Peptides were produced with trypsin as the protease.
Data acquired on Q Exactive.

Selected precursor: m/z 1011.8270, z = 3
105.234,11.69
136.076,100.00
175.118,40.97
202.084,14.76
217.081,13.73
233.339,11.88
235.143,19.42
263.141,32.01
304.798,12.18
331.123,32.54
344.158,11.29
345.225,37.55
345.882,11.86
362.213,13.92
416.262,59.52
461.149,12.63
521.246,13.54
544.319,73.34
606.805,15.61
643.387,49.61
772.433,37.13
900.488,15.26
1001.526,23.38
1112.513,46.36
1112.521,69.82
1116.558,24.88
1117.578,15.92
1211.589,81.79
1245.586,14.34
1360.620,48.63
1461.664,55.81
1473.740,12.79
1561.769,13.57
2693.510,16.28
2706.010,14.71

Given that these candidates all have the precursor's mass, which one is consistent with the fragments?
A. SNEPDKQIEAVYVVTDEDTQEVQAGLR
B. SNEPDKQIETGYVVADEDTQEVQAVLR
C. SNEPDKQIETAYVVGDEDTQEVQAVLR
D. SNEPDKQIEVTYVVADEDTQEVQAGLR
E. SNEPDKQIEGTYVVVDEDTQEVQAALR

A

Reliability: 99%
What each peak is: 136.08 is Y immonium; 175.12 is y1+; 202.08 is b2+; 217.08 is internal TD; 331.12 is b3+; 345.23 is y3+; 416.26 is y4+; 461.15 is internal TDED; 521.25 is b9++; 544.32 is y5+; 643.39 is y6+; 772.43 is y7+; 900.49 is y8+; 1001.53 is y9+; 1112.52 is b10+; 1116.56 is y10+; 1211.59 is b11+; 1245.59 is y11+; 1360.62 is y12+; 1461.66 is y13+; 1473.74 is b13+